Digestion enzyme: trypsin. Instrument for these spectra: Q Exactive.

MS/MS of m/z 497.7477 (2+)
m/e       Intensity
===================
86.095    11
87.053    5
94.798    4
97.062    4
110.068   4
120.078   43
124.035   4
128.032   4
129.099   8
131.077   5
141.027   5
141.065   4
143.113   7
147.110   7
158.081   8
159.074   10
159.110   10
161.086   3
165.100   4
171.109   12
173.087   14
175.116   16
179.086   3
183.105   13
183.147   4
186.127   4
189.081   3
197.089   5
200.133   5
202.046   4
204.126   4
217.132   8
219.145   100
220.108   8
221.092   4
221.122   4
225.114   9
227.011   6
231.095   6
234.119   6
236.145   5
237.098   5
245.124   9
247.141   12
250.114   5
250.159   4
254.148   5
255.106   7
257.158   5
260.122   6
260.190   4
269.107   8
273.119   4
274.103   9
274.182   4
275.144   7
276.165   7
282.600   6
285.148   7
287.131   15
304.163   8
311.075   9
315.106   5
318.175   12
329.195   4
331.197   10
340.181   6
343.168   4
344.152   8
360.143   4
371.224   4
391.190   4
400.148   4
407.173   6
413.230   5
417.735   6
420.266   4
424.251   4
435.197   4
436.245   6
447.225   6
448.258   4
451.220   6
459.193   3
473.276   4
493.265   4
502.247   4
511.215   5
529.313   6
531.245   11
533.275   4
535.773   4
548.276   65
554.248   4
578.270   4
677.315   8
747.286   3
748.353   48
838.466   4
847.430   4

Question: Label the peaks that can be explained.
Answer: 175.12 (y1 +R) | 304.16 (y2 +E) | 451.22 (y3 +F) | 548.28 (y4 +P) | 677.32 (y5 +E) | 748.35 (y6 +A) | 847.43 (y7 +V) | 247.14 (b2 +FV) | 318.18 (b3 +A) | 447.23 (b4 +E) | 287.13 (y2-NH3) | 531.25 (y4-NH3) | 219.15 (a2) | 171.11 (internal VA) | 217.13 (internal PF-CO) | 245.12 (internal PF) | 120.08 (Imm-F)

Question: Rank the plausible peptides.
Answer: FVAEPFER
Confidence: strong, 95%

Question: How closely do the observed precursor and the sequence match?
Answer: Error in ppm: -11.2 (calculated m/z 497.7533).

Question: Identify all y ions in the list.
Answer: y1, y2, y3, y4, y5, y6 and y7.